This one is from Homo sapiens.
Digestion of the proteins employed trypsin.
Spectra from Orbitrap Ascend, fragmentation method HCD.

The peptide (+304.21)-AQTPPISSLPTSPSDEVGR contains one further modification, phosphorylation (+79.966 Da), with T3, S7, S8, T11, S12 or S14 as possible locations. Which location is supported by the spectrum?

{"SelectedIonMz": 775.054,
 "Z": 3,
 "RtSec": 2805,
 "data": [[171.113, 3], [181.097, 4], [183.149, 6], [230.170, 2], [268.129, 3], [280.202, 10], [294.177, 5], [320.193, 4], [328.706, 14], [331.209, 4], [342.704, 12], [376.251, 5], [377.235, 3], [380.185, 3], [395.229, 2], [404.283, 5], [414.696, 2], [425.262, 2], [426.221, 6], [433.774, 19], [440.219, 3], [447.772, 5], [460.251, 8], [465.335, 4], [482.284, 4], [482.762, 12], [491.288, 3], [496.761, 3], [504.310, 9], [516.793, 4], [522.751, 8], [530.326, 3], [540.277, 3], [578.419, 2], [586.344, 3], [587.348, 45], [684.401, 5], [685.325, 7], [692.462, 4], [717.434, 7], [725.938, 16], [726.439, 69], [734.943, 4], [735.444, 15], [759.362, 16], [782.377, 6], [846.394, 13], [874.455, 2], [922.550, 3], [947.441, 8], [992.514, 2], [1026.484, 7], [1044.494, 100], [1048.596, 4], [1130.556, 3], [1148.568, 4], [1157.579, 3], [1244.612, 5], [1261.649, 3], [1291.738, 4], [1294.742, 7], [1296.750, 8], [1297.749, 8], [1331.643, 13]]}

The site of modification is T3; the peptide is (+304.21)-AQT(+79.97)PPISSLPTSPSDEVGR. Ion evidence (b3 at 685.325, b4 at 782.377 and y13 at 1331.643) fits T3, not S7. Putting the modification on T3 matches b3 at 685.325, b4 at 782.377 and y13 at 1331.643; putting it on S8 does not. With the modification on T3 there is a fit to y9 at 947.441, y10 at 1044.494 and y13 at 1331.643; with it on T11 there is not.

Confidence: almost certain, 99%
Assignments: 331.209 -> y3, 376.251 -> b1, 380.185 -> y7++, 395.229 -> internal-PPIS, 414.696 -> y8-H2O++, 460.251 -> y4, 504.310 -> b2, 522.751 -> y10++, 587.348 -> b3-H3PO4, 684.401 -> b4-H3PO4, 685.325 -> b3, 759.362 -> y7, 782.377 -> b4, 846.394 -> y8, 947.441 -> y9, 992.514 -> b6, 1026.484 -> y10-H2O, 1044.494 -> y10, 1148.568 -> b8-H2O, 1157.579 -> y11, 1244.612 -> y12, 1261.649 -> b9-H2O, 1331.643 -> y13